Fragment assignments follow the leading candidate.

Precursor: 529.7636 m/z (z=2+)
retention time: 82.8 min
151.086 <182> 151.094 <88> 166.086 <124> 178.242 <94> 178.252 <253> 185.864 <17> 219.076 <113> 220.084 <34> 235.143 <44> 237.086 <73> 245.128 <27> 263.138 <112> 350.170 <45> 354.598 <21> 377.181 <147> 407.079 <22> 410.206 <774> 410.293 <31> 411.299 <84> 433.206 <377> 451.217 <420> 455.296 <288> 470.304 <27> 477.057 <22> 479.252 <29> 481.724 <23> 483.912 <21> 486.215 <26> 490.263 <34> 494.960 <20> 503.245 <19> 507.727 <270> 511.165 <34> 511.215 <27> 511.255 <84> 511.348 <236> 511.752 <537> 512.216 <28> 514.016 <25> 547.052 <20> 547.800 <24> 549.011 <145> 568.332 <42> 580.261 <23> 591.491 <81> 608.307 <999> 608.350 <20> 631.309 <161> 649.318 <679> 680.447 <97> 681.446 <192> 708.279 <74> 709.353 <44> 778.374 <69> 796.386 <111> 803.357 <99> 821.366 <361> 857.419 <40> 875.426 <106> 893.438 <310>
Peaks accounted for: y1 166.09, y3 410.21, y4 511.26, y5 608.31, y6 709.35, y7 796.39, b2 263.14, b3 350.17, b4 451.22, b6 649.32, b8 893.44, y7-H2O 778.37, b2-H2O 245.13, b4-H2O 433.21, b6-H2O 631.31, b8-H2O 875.43, a2 235.14
Shortlist:
* VYSTPTPFF	99%
Chemical formula: C53H71N9O14
Error: +0.6 ppm
Bonds covered: 6 of 8
Protein: Actin nucleation-promoting factor WAS (WAS, P42768)
Residues: 106-114
Species: Homo sapiens
Neutral mass: 1057.513 Da

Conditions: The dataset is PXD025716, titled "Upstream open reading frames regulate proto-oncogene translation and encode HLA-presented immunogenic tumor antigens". Organism of origin: Homo sapiens. Conditions of this sample: material: CD34-enriched hematopoietic progenitor cells from mobilized blood; clinical group: benign (no hematological malignancy); extract: HLA class I peptides (W6/32 immunoaffinity); method: nano-LC-MS/MS, Orbitrap Fusion Lumos, CID, positive. Was there a digestion step? No, the peptides were measured without protease treatment. Frag. method: CID.